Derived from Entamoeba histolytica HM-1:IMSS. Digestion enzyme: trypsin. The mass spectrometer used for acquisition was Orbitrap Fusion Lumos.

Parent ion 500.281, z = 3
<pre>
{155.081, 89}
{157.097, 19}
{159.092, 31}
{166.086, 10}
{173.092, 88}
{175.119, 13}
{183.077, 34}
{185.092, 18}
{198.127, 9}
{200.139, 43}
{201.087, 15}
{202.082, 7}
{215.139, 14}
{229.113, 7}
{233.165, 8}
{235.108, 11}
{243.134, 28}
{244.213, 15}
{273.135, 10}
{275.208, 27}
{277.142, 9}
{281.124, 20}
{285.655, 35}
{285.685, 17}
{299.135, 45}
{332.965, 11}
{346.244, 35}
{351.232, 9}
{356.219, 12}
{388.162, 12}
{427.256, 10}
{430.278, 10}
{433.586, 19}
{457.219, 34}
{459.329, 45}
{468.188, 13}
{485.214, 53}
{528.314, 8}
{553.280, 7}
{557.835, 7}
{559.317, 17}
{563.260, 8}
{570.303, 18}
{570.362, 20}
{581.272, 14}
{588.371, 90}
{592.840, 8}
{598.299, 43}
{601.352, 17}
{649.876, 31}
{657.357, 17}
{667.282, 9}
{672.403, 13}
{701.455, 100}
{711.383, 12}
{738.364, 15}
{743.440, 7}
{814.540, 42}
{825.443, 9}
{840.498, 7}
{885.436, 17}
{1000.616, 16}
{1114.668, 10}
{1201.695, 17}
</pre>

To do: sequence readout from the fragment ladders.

Precursor m/z 500.281 at 3+ works out to 1497.821 Da neutral mass.

y ions read from the C-terminal end; the starting point is water plus a proton (19.018):
y2 275.208: +256.190 = perhaps K + K
y3 346.244: +71.036 = A
y4 459.329: +113.085 = L/I
y5 588.371: +129.042 = E
y6 701.455: +113.084 = L/I
y7 814.540: +113.085 = L/I
y8 1000.616: +186.076 = W
y9 1114.668: +114.052 = N
y10 1201.695: +87.027 = S
Final y -> MH+: 297.13 = an unresolved gap

The steps fix <297.13>SNWLLELA<256.190>, where a mass stands for residues that they leave open. Each L may be isoleucine.

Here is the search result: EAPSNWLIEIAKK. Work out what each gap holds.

297.13 Da is EAP, whose residues add up to 297.132.
256.190 Da is KK, whose residues add up to 256.190.
Whole peptide: calculated 1497.819 Da, measured 1497.821.

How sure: almost certain, 99%
Assignments: 157.10 internal-PS-CO, 159.09 imm. W, 173.09 a2, 183.08 b2-H2O, 185.09 internal-PS, 200.14 internal-AK, 201.09 b2, 202.08 internal-SN, 215.14 internal-IE-CO, 243.13 internal-IE, 275.21 y2, 281.12 internal-PSN-H2O, 285.69 y5-H2O^2, 299.14 internal-PSN, 346.24 y3, 351.23 y6^2, 356.22 internal-LIE, 388.16 internal-SNW, 427.26 internal-IEIA, 433.59 y11^3, 459.33 y4, 485.21 internal-PSNW, 557.84 y9^2, 570.36 y5-H2O, 588.37 y5, 592.84 y10-NH3^2, 598.30 internal-PSNWL, 601.35 y10^2, 649.88 y11^2, 667.28 b6-H2O, 701.46 y6, 711.38 internal-PSNWLI, 814.54 y7, 1000.62 y8, 1114.67 y9, 1201.70 y10